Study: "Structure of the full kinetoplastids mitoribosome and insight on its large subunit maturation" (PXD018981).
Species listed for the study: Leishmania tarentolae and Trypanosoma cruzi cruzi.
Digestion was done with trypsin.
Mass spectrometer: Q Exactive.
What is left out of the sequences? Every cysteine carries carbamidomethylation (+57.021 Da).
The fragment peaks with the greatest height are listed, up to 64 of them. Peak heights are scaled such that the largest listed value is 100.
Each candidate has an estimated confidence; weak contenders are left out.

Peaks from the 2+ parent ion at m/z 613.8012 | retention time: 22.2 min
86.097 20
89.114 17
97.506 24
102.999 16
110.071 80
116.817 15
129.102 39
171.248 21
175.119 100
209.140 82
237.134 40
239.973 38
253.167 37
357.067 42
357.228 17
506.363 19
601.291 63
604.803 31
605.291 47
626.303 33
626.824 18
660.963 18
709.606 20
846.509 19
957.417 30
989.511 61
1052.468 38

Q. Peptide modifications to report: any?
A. None.

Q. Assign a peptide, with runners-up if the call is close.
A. LRSEDCYKR
How sure: good, 95%

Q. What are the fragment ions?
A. 86.097 is immonium L/I, 175.119 is y1, 253.167 is b2-NH3, 357.228 is b3, 601.291 is b5, 604.803 is parent-H2O++, 605.291 is parent-NH3++, 626.303 is y4, 957.417 is y7, 1052.468 is b8

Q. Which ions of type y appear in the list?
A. y1, y4 and y7.

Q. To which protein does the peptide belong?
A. Uncharacterized protein (C3747_211g30, A0A2V2VUA8, Trypanosoma cruzi), residues 96 to 104 (not unique: other genes encoding it, 2).